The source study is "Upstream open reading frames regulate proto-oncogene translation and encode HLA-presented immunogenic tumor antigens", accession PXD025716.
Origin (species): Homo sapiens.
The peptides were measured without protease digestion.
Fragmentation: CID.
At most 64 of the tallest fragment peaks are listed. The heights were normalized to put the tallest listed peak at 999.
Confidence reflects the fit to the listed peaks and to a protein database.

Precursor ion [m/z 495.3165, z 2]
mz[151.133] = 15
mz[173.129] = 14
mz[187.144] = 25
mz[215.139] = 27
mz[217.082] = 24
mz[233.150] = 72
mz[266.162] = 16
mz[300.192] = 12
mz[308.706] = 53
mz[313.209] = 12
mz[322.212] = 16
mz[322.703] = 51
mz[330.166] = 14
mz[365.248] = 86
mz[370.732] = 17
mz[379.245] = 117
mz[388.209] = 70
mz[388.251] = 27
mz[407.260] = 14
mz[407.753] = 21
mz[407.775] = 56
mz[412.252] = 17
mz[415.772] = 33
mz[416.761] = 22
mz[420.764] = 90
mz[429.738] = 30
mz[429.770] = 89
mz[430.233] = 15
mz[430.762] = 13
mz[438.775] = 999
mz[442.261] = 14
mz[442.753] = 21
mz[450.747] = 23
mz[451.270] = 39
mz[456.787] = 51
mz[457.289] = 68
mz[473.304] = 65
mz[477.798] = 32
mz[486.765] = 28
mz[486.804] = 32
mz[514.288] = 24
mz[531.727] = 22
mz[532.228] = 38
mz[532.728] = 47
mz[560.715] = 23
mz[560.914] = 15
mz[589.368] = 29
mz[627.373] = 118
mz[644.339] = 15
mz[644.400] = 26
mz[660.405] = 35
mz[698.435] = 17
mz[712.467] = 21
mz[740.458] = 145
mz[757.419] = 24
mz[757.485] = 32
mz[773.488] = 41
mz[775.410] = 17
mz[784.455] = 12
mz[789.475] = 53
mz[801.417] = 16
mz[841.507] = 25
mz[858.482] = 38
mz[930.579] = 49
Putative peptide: RRAFIITI
Certainty: moderate
Close rivals: RRAFIITL (very low)
I/L variants: identical fragment masses.
Annotated peaks (top candidate):
233.15,y2 +TI
313.21,b2 +RR
266.16,b4 2+ +AF
644.40,b5 +I
322.70,b5 2+
757.49,b6 +I
379.25,b6 2+
429.77,b7 2+ +T
215.14,y2-H2O
514.29,b4-NH3
627.37,b5-NH3
740.46,b6-NH3
370.73,b6-NH3 2+
841.51,b7-NH3
420.76,b7-H2O 2+
486.80,precursor-NH3 2+